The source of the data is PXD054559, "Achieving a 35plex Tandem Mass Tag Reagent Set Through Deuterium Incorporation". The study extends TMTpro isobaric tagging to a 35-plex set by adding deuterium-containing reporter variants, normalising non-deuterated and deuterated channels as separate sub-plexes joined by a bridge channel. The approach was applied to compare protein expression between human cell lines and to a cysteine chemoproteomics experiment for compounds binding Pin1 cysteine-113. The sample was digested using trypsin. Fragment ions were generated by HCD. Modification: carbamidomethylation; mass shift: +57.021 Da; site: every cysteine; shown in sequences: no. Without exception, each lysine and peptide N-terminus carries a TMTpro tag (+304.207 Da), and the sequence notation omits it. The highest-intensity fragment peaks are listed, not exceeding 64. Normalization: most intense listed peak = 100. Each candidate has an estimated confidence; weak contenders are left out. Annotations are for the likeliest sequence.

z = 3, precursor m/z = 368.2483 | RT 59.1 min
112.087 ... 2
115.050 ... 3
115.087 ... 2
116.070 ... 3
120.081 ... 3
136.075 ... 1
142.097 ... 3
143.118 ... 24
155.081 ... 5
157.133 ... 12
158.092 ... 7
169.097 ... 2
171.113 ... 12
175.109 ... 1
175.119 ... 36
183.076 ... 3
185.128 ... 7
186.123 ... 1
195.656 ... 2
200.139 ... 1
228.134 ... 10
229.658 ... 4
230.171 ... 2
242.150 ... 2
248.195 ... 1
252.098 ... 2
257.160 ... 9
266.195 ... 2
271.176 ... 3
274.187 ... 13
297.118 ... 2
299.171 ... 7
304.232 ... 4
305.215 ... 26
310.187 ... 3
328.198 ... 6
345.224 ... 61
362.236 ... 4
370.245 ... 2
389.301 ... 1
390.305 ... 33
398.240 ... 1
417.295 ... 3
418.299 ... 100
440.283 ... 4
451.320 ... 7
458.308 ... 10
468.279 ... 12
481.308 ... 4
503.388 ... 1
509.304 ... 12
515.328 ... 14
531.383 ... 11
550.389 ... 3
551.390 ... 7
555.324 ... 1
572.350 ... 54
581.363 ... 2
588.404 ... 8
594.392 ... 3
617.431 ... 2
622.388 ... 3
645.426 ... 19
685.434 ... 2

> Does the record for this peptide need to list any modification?
No modification to report.

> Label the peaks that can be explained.
175.119 -> y1 +R, 274.187 -> y2 +V, 345.224 -> y3 +A, 458.308 -> y4 +L, 229.658 -> y4++, 515.328 -> y5 +G, 572.350 -> y6 +G, 685.434 -> y7 +L, 418.299 -> b1 +L, 531.383 -> b2 +L, 588.404 -> b3 +G, 645.426 -> b4 +G, 158.092 -> y1-NH3, 257.160 -> y2-NH3, 328.198 -> y3-NH3, 555.324 -> y6-NH3, 390.305 -> a1, 503.388 -> a2, 617.431 -> a4, 115.050 -> GG internal, 143.118 -> LG-CO internal, 157.133 -> LA-CO internal, 171.113 -> LG internal, 185.128 -> LA internal, 228.134 -> LGG internal, 242.150 -> GLA internal, 299.171 -> GGLA internal, 112.087 -> imm. R-NH3, 305.215 -> tag ion

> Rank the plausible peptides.
1. LLGGLAVR (99%)

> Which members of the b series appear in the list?
b1, b2, b3 and b4.

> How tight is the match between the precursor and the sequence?
Calculated m/z: 368.2471; error: +3.3 ppm.

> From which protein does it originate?
Small ribosomal subunit protein uS3 (RPS3, P23396), residues 109 to 116.